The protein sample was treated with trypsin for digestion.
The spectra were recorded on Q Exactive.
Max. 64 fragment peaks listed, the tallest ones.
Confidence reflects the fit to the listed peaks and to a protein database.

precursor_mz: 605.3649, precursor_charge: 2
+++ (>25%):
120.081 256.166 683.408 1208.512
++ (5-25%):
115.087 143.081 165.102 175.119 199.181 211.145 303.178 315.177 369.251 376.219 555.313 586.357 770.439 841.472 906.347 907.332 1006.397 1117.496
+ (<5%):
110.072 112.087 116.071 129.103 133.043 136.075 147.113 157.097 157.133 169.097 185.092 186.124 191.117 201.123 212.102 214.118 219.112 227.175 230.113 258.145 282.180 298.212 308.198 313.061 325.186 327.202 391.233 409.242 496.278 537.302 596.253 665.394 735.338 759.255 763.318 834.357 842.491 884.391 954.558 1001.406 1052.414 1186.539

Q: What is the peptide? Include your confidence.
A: AALLASPPLTQK (almost certain)

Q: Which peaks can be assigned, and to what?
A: y1 +K at 147.113; y3 +TQ at 376.219; y5 +PL at 586.357; y6 +P at 683.408; y7 +S at 770.439; y8 +A at 841.472; y9 +L at 954.558; b2 +AA at 143.081; b3 +L at 256.166; b4 +L at 369.251; y1-H2O at 129.103; y2-NH3 at 258.145; y6-H2O at 665.394; a2 at 115.087; int. ALL at 298.212; int. PPL at 308.198; int. PPLT at 409.242; int. PPLTQ at 537.302

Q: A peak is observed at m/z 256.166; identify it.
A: The signal at m/z 256.166 is annotated b3: the first 3 residues (AAL), charge 1+.